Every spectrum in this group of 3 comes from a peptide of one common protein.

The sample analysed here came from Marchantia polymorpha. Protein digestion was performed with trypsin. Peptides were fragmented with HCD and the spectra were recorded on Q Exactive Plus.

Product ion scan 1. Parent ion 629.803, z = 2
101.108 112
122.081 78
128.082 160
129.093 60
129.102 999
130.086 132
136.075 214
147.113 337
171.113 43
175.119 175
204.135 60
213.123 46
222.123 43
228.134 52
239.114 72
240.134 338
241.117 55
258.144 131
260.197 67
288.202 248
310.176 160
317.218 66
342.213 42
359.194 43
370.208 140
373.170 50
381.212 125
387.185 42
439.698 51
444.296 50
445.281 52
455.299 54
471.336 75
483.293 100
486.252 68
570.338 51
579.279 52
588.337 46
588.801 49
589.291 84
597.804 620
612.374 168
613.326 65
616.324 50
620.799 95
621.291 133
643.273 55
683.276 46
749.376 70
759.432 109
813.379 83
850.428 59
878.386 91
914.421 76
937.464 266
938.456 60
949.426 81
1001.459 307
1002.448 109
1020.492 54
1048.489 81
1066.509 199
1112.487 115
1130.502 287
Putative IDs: {"KESTGIM(ox)DAYK": 0.99}
What each peak is: 129.10 y1-18 | 597.80 precursor-64^2+ | 240.13 b2-18 | 147.11 y1 | 1001.46 y9 | 1130.50 y10 | 937.46 y9-64 | 136.08 Y immonium | 310.18 y2 | 621.29 precursor-17^2+ | 130.09 y1-17 | 258.14 b2 | 381.21 y3 | 1112.49 b10 | 101.11 a1 | 620.80 precursor-18^2+ | 878.39 b8 | 813.38 y7 | 1048.49 b10-64 | 949.43 b9 | 914.42 y8 | 749.38 y7-64 | 850.43 y8-64 | 241.12 b2-17 | 643.27 y5 | 579.28 y5-64 | 439.70 b8^2+ | 616.32 b6 | 588.34 a6 | 359.19 internal STGI

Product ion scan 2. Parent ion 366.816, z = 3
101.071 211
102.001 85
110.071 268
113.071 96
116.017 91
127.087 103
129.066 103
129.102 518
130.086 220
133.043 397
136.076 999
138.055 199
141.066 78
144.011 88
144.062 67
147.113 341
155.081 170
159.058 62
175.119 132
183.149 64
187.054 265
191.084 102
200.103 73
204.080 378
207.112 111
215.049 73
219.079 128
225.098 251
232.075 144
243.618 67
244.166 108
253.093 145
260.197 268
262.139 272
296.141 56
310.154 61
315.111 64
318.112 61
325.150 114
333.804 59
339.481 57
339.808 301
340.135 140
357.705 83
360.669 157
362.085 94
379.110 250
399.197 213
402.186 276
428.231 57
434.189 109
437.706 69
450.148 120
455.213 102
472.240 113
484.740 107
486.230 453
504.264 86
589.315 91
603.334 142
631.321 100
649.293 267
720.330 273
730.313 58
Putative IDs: {"C(cam)AM(ox)AYSHDK": 0.99}
What each peak is: 136.08 Y immonium | 129.10 y1-18 | 486.23 y4 | 133.04 a1 | 204.08 a2 | 147.11 y1 | 402.19 y7-64^2+ | 720.33 y6 | 262.14 y2 | 110.07 H immonium | 649.29 y5 | 225.10 internal SH | 379.11 b3 | 130.09 y1-17 | 399.20 y3 | 360.67 y6^2+ | 253.09 internal HD | 232.08 b2 | 219.08 internal AM(ox) | 450.15 b4 | 325.15 y5^2+ | 434.19 y7^2+ | 191.08 internal AM(ox)-28 | 200.10 y3^2+ | 243.62 y4^2+ | 315.11 b3-64

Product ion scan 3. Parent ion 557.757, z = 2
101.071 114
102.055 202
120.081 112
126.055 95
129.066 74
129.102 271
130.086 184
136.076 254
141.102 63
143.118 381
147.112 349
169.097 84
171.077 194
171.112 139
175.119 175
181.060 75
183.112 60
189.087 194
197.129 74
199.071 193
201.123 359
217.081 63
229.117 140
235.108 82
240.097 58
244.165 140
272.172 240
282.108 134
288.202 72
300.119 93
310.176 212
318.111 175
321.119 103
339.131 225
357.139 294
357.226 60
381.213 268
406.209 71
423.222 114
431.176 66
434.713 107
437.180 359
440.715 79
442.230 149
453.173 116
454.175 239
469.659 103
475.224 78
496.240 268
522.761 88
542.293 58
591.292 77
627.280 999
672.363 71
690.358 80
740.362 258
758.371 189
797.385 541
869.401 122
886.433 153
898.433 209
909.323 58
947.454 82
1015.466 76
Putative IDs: {"ESTGIMDAYK": 0.99}
What each peak is: 627.28 y5 | 797.39 y7 | 143.12 internal GI-28 | 147.11 y1 | 357.14 b4-18 | 129.10 y1-18 | 381.21 y3 | 496.24 y4 | 740.36 y6 | 136.08 Y immonium | 310.18 y2 | 898.43 y8 | 102.06 a1 | 189.09 a2 | 199.07 b2-18 | 130.09 y1-17 | 318.11 internal MDA | 171.11 internal GI | 300.12 b3-18 | 235.11 internal AY | 440.72 y8-18^2+ | 217.08 b2

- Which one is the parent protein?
  DUF3700 domain-containing protein (AXG93_1593s1030, A0A176WNU6).

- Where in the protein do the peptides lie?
  KESTGIMDAYK (27-37), ESTGIMDAYK (28-37), CAMAYSHDK (52-60).

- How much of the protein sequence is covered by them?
  8% of the sequence (20 out of 253 residues).